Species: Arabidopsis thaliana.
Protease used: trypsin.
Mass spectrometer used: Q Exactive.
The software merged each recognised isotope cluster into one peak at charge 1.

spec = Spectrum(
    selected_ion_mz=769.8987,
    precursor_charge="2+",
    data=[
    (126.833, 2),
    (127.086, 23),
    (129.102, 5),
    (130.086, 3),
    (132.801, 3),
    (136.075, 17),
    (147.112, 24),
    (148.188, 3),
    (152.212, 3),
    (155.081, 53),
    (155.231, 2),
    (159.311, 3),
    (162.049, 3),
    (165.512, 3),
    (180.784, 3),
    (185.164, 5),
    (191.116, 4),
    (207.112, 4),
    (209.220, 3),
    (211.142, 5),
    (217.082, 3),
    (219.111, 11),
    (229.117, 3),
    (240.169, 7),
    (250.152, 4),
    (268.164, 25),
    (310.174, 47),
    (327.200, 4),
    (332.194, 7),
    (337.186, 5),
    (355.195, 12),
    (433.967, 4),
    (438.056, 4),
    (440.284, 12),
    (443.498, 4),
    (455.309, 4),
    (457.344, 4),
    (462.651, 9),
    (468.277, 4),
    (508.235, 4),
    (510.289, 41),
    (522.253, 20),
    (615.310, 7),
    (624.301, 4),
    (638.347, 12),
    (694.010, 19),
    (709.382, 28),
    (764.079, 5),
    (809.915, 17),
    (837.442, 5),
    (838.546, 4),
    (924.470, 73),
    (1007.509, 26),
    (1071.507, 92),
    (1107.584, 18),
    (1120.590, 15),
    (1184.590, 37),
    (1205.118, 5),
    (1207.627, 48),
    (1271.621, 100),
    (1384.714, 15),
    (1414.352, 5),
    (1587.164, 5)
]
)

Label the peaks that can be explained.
{"147.112": "y1 +K", "310.174": "y2 +Y", "510.289": "y4 +SI", "638.347": "y5 +Q", "709.382": "y6 +A", "837.442": "y7 +Q", "924.470": "y8 +S", "1071.507": "y9 +M[+15.9949]", "1184.590": "y10 +L", "1271.621": "y11 +S", "1384.714": "y12 +L", "155.081": "b2 +GP", "268.164": "b3 +L", "355.195": "b4 +S", "468.277": "b5 +L", "615.310": "b6 +M[+15.9949]", "129.102": "y1-H2O", "130.086": "y1-NH3", "1007.509": "y9-CH4SO", "1120.590": "y10-CH4SO", "1207.627": "y11-CH4SO", "250.152": "b3-H2O", "337.186": "b4-H2O", "127.086": "a2", "240.169": "a3", "327.200": "a4", "440.284": "a5", "211.142": "internal PL", "136.075": "imm Y"}

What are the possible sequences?
GPLSLM[+15.9949]SQAQSIYK
Confidence: 0.99